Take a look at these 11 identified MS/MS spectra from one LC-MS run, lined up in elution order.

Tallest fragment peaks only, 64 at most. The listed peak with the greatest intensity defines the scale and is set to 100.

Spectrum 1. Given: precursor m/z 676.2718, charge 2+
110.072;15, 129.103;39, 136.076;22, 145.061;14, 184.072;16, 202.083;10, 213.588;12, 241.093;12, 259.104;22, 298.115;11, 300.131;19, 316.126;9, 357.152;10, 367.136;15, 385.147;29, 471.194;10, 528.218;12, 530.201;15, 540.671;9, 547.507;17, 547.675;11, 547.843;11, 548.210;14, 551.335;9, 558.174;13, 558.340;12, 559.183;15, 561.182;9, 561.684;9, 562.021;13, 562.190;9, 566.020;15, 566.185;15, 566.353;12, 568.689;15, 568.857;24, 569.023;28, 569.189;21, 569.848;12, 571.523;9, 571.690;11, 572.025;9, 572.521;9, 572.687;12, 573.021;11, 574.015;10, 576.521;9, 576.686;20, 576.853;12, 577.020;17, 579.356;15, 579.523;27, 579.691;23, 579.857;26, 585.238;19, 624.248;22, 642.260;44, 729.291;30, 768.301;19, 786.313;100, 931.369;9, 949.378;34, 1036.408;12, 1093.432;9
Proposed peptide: GSGGGSYGSGGGGGGHGS, very high
Assigned peaks:
y3	300.131
y4	357.152
y6	471.194
y7	528.218
y8	585.238
y9	642.260
y10	729.291
y11	786.313
y12	949.378
y13	1036.408
y14	1093.432
b2	145.061
b3	202.083
b4	259.104
b5	316.126
y9-H2O	624.248
y11-H2O	768.301
y12-H2O	931.369
b3-H2O	184.072
b4-H2O	241.093
b5-H2O	298.115
b6-H2O	385.147
b7-H2O	548.210
Imm-H	110.072
Imm-Y	136.076

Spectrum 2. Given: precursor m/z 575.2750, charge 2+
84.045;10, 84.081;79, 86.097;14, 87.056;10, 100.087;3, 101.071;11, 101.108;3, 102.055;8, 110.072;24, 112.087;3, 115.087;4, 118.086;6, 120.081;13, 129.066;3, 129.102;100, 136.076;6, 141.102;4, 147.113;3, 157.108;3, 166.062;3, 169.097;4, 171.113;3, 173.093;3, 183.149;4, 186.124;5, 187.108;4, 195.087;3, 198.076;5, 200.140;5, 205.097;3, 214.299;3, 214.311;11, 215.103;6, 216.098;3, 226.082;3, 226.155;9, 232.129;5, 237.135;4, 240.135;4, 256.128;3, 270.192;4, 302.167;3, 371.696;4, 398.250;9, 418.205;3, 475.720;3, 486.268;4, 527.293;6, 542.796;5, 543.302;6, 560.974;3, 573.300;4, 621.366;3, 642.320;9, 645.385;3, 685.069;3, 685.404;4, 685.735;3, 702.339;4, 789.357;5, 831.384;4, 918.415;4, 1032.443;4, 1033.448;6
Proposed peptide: RETVSEESNV, high
Assigned peaks:
y1	118.086
y2	232.129
b4	486.268
b5	573.300
b6	702.339
b7	831.384
b8	918.415
y2-NH3	215.103
Imm-E-H2O	84.045
Imm-N	87.056
Imm-E	102.055
Imm-R-NH3	112.087

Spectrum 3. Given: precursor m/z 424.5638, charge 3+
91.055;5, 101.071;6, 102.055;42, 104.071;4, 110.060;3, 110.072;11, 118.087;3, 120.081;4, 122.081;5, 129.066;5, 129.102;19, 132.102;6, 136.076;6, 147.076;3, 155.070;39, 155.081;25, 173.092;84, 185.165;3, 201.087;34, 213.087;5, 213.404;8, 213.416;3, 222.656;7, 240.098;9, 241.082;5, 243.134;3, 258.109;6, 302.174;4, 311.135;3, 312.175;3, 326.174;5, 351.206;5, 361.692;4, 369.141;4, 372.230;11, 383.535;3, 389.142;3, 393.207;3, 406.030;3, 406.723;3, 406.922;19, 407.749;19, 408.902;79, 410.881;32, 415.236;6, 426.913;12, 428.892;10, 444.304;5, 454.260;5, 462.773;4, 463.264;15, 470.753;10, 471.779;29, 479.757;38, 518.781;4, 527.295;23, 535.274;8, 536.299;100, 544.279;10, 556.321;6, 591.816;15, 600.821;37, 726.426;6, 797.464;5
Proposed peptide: AEEQAGLERRL, very high
Assigned peaks:
y1	132.102
y3	444.304
y3^2+	222.656
y6^2+	372.230
y7^2+	407.749
y8^2+	471.779
y9^2+	536.299
y10^2+	600.821
b2	201.087
y4-NH3	556.321
y6-NH3	726.426
y7-NH3	797.464
y8-H2O^2+	462.773
y8-NH3^2+	463.264
y9-H2O^2+	527.295
y10-H2O^2+	591.816
a2	173.092
internal AG	129.066
internal EQ-H2O	240.098
internal LE	243.134
internal EQ	258.109
Imm-Q	101.071
Imm-E	102.055

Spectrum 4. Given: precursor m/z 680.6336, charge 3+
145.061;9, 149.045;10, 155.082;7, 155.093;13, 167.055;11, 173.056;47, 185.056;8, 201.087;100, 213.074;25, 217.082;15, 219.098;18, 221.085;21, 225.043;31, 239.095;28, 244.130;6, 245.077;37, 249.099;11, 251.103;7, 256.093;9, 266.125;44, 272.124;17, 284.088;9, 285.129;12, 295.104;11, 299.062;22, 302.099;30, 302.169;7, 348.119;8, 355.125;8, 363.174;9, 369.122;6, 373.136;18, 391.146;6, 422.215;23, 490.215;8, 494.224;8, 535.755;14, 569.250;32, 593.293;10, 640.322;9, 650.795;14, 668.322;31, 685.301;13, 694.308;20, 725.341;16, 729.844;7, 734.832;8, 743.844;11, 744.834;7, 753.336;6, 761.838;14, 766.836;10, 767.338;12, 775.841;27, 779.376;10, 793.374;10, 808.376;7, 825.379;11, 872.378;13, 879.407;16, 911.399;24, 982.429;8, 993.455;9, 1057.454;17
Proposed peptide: HQGVM[+15.9949]VGMGQKDCYVGDEA, high
Assigned peaks:
y2	219.098
y4	391.146
y5	490.215
b2	266.125
b4	422.215
b5	569.250
b5^2+	285.129
b6	668.322
b7	725.341
b7^2+	363.174
b17^2+	911.399
y2-H2O	201.087
y4-H2O	373.136
b2-NH3	249.099
b13-H2O^2+	685.301
a6	640.322
internal GD-CO	145.061
internal GD	173.056
internal DE-CO	217.082
internal KD	244.130
internal DE	245.077
internal VGD	272.124
internal GDE-H2O	284.088
internal GDE	302.099

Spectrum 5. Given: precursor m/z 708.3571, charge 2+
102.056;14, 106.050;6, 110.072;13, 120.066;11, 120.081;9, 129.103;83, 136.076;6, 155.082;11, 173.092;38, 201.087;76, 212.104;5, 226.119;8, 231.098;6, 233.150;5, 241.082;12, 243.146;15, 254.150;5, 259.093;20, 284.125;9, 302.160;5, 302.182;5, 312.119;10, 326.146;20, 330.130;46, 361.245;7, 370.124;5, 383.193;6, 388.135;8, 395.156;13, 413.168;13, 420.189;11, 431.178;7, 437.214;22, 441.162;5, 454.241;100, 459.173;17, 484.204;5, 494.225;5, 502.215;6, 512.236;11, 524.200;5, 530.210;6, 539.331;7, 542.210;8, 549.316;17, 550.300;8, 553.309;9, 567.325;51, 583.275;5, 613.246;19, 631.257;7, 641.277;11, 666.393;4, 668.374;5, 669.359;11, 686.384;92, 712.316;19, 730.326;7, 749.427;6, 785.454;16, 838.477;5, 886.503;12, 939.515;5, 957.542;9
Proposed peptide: AEEEATVPNNKIT, very high
Assigned peaks:
y1	120.066
y2	233.150
y3	361.245
y6	686.384
y7	785.454
y8	886.503
y9	957.542
b2	201.087
b3	330.130
b4	459.173
b5	530.210
b6	631.257
b7	730.326
y1-H2O	102.056
y6-H2O	668.374
y6-NH3	669.359
b3-H2O	312.119
b4-H2O	441.162
b6-H2O	613.246
b7-H2O	712.316
b11-H2O^2+	583.275
a2	173.092
a4	431.178
a5	502.215
internal PN	212.104
internal EE-CO	231.098
internal EE-H2O	241.082
internal NK	243.146
internal EE	259.093
internal PNN	326.146
internal EEE-H2O	370.124
internal EEE	388.135
internal PNNK	454.241
internal PNNKI	567.325

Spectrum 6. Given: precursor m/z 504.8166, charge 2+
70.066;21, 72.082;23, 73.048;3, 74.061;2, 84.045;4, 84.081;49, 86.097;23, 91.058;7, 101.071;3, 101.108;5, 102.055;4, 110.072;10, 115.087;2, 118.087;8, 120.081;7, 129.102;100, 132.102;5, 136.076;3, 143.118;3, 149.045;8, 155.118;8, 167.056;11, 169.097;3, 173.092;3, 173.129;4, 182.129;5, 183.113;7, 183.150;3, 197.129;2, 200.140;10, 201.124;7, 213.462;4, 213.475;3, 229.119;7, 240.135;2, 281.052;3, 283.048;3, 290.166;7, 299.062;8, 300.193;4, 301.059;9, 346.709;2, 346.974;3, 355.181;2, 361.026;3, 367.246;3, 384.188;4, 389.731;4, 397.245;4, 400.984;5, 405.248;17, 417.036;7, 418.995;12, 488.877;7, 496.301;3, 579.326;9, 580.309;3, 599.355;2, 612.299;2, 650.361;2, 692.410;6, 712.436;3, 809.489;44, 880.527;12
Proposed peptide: KAPIRPDIV, very high
Assigned peaks:
y1	118.087
y5	599.355
y6	712.436
y7	809.489
y7^2+	405.248
y8	880.527
b2	200.140
b7^2+	389.731
b2-H2O	182.129
b2-NH3	183.113
b4-NH3^2+	197.129
a1	101.108
parent-NH3^2+	496.301
internal PIR	367.246
internal PIRPD	579.326
internal PIRPDI	692.410
Imm-P	70.066
Imm-V	72.082
Imm-K-NH3	84.081
Imm-L/I	86.097

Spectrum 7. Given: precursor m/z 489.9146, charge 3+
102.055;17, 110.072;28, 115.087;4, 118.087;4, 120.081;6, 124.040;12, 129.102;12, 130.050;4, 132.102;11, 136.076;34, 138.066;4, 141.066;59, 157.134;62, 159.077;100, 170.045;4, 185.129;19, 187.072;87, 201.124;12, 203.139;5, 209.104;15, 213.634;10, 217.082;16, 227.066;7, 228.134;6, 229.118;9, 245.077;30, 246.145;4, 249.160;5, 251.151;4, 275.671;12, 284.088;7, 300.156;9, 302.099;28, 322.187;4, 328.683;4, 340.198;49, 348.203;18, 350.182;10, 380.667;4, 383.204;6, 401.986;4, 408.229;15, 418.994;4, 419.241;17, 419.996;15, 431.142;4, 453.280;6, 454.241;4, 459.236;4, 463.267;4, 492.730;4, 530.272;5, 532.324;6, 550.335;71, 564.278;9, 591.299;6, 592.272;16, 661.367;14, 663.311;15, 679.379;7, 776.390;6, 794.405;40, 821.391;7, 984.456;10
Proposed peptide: ALADIYTEHAHQV, very high
Assigned peaks:
y1	118.087
y2	246.145
y3	383.204
y4	454.241
y5	591.299
y7	821.391
y8	984.456
y8^2+	492.730
b2	185.129
y2-H2O	228.134
y2-NH3	229.118
a2	157.134
Imm-E	102.055
Imm-H	110.072
Imm-Y	136.076
Probable second peptide in the scan: GEDEPLHAL, charge 2, m/z 490.74; its peaks: y1 132.102, b2 187.072, y2 203.139, b3 302.099, y3 340.198, b4 431.142, y4 453.280, y5 550.335, y6 679.379, y7 794.405

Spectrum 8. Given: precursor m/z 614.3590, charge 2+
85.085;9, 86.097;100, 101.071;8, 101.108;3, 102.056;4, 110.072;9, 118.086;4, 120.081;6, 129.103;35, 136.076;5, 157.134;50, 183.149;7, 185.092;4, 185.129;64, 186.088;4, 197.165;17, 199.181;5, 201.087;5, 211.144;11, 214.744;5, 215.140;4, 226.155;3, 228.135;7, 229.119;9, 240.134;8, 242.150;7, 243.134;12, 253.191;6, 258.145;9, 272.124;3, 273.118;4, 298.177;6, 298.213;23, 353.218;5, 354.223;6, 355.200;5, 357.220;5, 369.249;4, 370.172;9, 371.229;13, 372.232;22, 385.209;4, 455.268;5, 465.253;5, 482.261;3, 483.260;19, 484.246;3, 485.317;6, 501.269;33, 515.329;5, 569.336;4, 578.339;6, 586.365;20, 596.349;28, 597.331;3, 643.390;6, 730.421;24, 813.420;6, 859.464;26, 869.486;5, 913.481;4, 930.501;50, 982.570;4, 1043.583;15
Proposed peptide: ALIAESQRLQV, very high
Assigned peaks:
y1	118.086
y4	515.329
y5	643.390
y6	730.421
y7	859.464
y8	930.501
y9	1043.583
b2	185.129
b3	298.213
b4	369.249
b8	869.486
b9	982.570
y2-H2O	228.135
y2-NH3	229.119
y8-NH3	913.481
a2	157.134
internal AE	201.087
internal LQ	242.150
Imm-L/I	86.097
Imm-Q	101.071
Imm-E	102.056

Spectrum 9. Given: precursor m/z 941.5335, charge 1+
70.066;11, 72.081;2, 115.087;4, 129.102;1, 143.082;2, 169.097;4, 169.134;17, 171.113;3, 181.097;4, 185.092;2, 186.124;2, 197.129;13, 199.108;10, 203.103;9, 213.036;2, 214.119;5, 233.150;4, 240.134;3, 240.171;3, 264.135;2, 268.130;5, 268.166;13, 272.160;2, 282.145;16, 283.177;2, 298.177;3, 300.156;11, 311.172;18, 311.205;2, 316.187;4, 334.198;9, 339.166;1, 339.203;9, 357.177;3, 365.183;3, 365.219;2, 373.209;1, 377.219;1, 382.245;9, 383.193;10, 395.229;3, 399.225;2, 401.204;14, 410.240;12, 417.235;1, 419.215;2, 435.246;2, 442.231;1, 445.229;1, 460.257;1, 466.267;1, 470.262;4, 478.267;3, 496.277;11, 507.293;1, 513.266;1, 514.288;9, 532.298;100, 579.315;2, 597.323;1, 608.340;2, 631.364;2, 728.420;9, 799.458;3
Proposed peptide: AAAPVPTTTL, very high
Assigned peaks:
y2	233.150
y3	334.198
y4	435.246
y5	532.298
y6	631.364
y7	728.420
y8	799.458
b2	143.082
b3	214.119
b4	311.172
b5	410.240
b6	507.293
b7	608.340
y3-H2O	316.187
y4-H2O	417.235
y5-H2O	514.288
a2	115.087
a3	186.124
a4	283.177
a5	382.245
internal AP	169.097
internal PV-CO	169.134
internal PT-CO	171.113
internal PT-H2O	181.097
internal TT-H2O	185.092
internal PV	197.129
internal PT	199.108
internal TT	203.103
internal AAP	240.134
internal APV	268.166
internal PTT-H2O	282.145
internal VPT	298.177
internal PTT	300.156
internal AAPV	339.203
internal APVP	365.219
internal PVPT	395.229
internal VPTT	399.225
internal PTTT	401.204
internal PVPTT	496.277
internal PVPTTT	597.323
Imm-P	70.066
Imm-V	72.081

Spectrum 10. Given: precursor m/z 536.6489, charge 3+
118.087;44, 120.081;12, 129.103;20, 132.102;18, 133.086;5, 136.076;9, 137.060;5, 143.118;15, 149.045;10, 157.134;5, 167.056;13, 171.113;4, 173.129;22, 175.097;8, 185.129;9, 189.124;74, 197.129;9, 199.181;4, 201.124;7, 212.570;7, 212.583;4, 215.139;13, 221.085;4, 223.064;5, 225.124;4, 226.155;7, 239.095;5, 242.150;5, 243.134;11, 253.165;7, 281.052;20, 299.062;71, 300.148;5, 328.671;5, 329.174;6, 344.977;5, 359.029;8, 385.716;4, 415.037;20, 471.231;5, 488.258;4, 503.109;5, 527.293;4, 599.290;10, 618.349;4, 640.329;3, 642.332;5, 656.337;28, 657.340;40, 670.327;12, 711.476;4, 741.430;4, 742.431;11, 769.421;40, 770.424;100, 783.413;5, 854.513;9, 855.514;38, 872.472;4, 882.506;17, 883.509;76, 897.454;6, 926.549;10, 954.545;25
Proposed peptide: REANQAINPKLLQL, high
Assigned peaks:
y1	132.102
y6	711.476
b4	471.231
b5	599.290
b5^2+	300.148
b6	670.327
b7	783.413
b8	897.454
b11^2+	618.349
y2-H2O	242.150
y2-NH3	243.134
a6	642.332

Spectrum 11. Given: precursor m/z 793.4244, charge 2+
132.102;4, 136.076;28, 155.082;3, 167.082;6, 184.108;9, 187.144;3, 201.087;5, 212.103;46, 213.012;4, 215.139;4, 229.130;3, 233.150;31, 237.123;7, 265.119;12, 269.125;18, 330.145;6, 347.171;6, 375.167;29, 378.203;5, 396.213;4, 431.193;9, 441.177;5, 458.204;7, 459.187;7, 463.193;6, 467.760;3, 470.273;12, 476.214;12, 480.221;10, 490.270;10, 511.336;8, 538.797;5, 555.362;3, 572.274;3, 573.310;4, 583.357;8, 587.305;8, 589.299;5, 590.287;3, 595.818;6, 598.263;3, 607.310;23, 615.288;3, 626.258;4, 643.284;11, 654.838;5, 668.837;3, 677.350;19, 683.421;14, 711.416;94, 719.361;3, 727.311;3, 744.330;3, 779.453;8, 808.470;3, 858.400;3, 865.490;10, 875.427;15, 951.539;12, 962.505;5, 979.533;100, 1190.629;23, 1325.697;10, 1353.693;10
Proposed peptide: AELRIQPGNPNYTL, very high
Assigned peaks:
y1	132.102
y2	233.150
y3	396.213
y5	607.310
y8	875.427
b2	201.087
b4	470.273
b5	583.357
b6	711.416
b7	808.470
b8	865.490
b9	979.533
b9^2+	490.270
b10^2+	538.797
b11	1190.629
b11^2+	595.818
b12	1353.693
b12^2+	677.350
y2-H2O	215.139
y3-H2O	378.203
y5-H2O	589.299
y5-NH3	590.287
y8-NH3	858.400
b9-NH3	962.505
b11-NH3^2+	587.305
b12-NH3^2+	668.837
b13-NH3^2+	719.361
a5	555.362
a6	683.421
a9	951.539
a12	1325.697
internal PG	155.082
internal NP-CO	184.108
internal NP	212.103
internal YT-CO	237.123
internal YT	265.119
internal PGN	269.125
internal PNY	375.167
internal PNYT	476.214
internal PGNPN	480.221
internal LRIQ	511.336
internal PGNPNY	643.284
Imm-Y	136.076

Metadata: The sample was sourced from Homo sapiens. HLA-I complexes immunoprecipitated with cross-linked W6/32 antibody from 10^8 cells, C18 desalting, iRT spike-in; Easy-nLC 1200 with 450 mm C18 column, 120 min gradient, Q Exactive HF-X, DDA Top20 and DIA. The sample: strain: HAP1; material: cultured cells; extract: HLA class I immunopeptides (W6/32 immunoprecipitation). Undigested sample; no protease applied. Ions fragmented via HCD.